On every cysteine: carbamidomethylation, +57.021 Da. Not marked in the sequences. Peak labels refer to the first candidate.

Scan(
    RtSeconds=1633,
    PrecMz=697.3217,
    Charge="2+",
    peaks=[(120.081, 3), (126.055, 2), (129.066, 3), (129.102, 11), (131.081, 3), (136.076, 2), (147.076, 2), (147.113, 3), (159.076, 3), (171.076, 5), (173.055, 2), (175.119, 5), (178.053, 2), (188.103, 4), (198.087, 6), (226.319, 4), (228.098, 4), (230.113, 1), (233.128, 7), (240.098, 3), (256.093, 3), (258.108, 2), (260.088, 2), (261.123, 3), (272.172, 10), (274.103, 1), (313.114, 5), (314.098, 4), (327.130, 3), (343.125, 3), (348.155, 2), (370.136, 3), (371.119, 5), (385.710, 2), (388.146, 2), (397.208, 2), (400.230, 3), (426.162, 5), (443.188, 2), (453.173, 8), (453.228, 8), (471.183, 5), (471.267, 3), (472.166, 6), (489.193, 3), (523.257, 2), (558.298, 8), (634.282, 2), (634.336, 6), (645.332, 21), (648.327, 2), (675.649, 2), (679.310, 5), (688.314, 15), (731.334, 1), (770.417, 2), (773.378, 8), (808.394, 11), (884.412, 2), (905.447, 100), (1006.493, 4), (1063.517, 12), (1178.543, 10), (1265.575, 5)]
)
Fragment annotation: 131.081 -> int. GT-CO, 136.076 -> Y immonium, 159.076 -> int. GT, 173.055 -> int. DG, 175.119 -> y1, 188.103 -> a2, 198.087 -> b2-H2O, 233.128 -> int. PY-CO, 256.093 -> int. DGT-H2O, 260.088 -> int. SDG, 261.123 -> int. PY, 272.172 -> y2, 274.103 -> int. DGT, 313.114 -> b3-H2O, 314.098 -> b3-NH3, 348.155 -> int. PYS, 370.136 -> b4-H2O, 371.119 -> b4-NH3, 388.146 -> b4, 400.230 -> y3, 453.228 -> y8++, 471.183 -> b5-H2O, 471.267 -> y4, 472.166 -> b5-NH3, 489.193 -> b5, 523.257 -> y10-H2O++, 558.298 -> y5, 634.282 -> int. PYSSAQ, 645.332 -> y6, 688.314 -> parent-H2O++, 808.394 -> y7, 905.447 -> y8, 1006.493 -> y9, 1063.517 -> y10, 1178.543 -> y11, 1265.575 -> y12
Matches:
1. QSDGTPYSSAQPR, probability 99%
Mods: none
Monoisotopic mass: 1392.6270 Da
Share of listed intensity explained: 75%
Cleavages seen: 12 of 12
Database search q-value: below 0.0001
Protein's organism: Rattus norvegicus
Neutral mass: 1392.629 Da
Order not shown by the fragments: none

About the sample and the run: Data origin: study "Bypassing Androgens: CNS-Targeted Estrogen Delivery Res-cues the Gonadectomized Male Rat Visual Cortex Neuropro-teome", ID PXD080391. Sample origin: Rattus norvegicus. Recorded for this sample: strain: Brown Norway; material: visual cortex; treatment: orchiectomy. Digest: trypsin. For these measurements the instrument was Orbitrap Exploris 480.